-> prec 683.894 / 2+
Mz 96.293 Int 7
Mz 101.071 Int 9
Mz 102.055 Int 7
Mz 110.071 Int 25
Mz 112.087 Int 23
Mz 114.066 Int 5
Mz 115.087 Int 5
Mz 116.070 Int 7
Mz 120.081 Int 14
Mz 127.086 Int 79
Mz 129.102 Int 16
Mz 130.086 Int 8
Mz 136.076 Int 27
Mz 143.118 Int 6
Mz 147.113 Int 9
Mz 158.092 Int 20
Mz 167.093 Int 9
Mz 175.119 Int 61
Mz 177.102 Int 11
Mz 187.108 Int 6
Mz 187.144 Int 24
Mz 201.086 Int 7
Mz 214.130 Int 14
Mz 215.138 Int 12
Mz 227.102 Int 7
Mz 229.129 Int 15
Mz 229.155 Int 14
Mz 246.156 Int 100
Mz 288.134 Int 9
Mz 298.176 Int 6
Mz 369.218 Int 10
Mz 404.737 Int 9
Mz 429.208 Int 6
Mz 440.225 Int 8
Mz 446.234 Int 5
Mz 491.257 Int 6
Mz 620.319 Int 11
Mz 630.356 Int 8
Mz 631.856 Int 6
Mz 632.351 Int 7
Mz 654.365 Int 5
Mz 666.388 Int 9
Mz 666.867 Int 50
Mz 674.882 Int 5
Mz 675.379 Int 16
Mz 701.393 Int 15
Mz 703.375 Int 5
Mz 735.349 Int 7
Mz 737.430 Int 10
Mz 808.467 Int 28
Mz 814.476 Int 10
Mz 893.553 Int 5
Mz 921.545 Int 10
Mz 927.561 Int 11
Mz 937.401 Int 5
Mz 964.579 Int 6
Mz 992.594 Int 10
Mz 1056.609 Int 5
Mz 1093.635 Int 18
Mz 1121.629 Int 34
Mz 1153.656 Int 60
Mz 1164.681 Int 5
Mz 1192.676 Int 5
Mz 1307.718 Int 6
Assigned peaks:
- y1 +R, 175.119
- y2 +A, 246.156
- y4 +AE, 446.234
- y6 +AI, 630.356
- y7 +A, 701.393
- y8 +I, 814.476
- y9 +I, 927.561
- y10 +E, 1056.609
- y11 +P, 1153.656
- b1 +(cam)-R, 214.130
- b3 +PE, 440.225
- b5 +II, 666.388
- b6 +A, 737.430
- b6^2, 369.218
- b7 +A, 808.467
- b7^2, 404.737
- b8 +I, 921.545
- b9 +A, 992.594
- b10 +E, 1121.629
- b11 +A, 1192.676
- y1-17, 158.092
- y2-17, 229.129
- y4-17, 429.208
- a8, 893.553
- a10, 1093.635
- p-18^2, 674.882
- p-17^2, 675.379
- int(AE), 201.086
- int(PE), 227.102
- imm E, 102.055
- imm R-17, 112.087
Matches:
1. (cam)-RPEIIAAIAEAR (confidence 85%)
Monoisotopic mass: 1365.7728 Da | Share of listed intensity explained: 56% | Backbone bonds with an ion: 11 of 11 | From protein: Transcription elongation factor GreA (greA, P0A6W7) | Residues: 26-37 | Taxon: Escherichia coli | Order taken from the database: none

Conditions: The origin of the sample is Escherichia coli. Proteins were subjected to digestion with trypsin. Mass spectrometer Q Exactive, fragmentation HCD.